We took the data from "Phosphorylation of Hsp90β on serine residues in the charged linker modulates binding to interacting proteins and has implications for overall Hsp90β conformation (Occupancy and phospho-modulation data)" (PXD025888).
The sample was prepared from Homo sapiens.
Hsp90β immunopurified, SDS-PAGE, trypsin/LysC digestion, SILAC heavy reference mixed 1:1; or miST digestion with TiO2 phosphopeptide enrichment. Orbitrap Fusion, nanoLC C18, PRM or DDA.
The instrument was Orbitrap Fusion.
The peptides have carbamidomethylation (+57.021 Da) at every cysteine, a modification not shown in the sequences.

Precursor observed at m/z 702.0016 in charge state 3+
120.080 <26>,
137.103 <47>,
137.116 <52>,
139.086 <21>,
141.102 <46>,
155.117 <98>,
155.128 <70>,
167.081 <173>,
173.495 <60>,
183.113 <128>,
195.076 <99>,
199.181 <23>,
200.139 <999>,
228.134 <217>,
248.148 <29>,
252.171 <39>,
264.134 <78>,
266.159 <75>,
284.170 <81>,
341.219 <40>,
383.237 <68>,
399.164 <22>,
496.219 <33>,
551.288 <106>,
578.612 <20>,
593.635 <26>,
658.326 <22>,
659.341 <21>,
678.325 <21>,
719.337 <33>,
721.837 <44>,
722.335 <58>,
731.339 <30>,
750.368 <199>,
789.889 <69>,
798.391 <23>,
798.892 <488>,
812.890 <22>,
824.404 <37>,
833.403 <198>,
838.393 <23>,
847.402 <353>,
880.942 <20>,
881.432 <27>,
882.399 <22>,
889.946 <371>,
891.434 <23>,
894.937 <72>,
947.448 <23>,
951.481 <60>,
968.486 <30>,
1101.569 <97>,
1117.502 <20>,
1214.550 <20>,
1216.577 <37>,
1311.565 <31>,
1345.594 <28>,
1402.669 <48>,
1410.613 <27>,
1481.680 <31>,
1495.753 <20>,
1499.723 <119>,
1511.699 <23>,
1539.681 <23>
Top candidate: NIIS(ph)PPWDFR(+10)EFEVEK(+8)
Confidence: 99%
Competing matches: nothing close
Modifications: phosphorylation on S4, a heavy SILAC label on R10 and a heavy SILAC label on K16; Molecular formula: C82[13C]12H137N16[15N]6O30P; Calculated monoisotopic mass: 2102.9833 Da; Error: -0.2 ppm; Intensity explained: 62%; Backbone bonds with an ion: 10 of 15; Neutral mass: 2102.983 Da; Order taken from the database: N1-I2, W7-D8, F9-E11, F12-E13
Fragment matches:
120.080 <26> [imm F],
137.103 <47> [none],
137.116 <52> [y1-H2O],
139.086 <21> [none],
141.102 <46> [none],
155.117 <98> [none],
155.128 <70> [y1],
167.081 <173> [none],
173.495 <60> [none],
183.113 <128> [none],
195.076 <99> [none],
199.181 <23> [none],
200.139 <999> [a2],
228.134 <217> [b2],
248.148 <29> [none],
252.171 <39> [none],
264.134 <78> [none],
266.159 <75> [y2-H2O],
284.170 <81> [y2],
341.219 <40> [b3],
383.237 <68> [y3],
399.164 <22> [internal-PWD],
496.219 <33> [internal-PPWD],
551.288 <106> [y8^2],
578.612 <20> [none],
593.635 <26> [none],
658.326 <22> [none],
659.341 <21> [y5],
678.325 <21> [none],
719.337 <33> [none],
721.837 <44> [none],
722.335 <58> [none],
731.339 <30> [none],
750.368 <199> [y11^2],
789.889 <69> [y12-H2O^2],
798.391 <23> [none],
798.892 <488> [y12^2],
812.890 <22> [none],
824.404 <37> [none],
833.403 <198> [y13-H3PO4^2],
838.393 <23> [none],
847.402 <353> [none],
880.942 <20> [none],
881.432 <27> [none],
882.399 <22> [y13^2],
889.946 <371> [y14-H3PO4^2],
891.434 <23> [none],
894.937 <72> [none],
947.448 <23> [none],
951.481 <60> [none],
968.486 <30> [none],
1101.569 <97> [y8],
1117.502 <20> [none],
1214.550 <20> [none],
1216.577 <37> [none],
1311.565 <31> [none],
1345.594 <28> [none],
1402.669 <48> [y10],
1410.613 <27> [none],
1481.680 <31> [none],
1495.753 <20> [none],
1499.723 <119> [y11],
1511.699 <23> [none],
1539.681 <23> [none]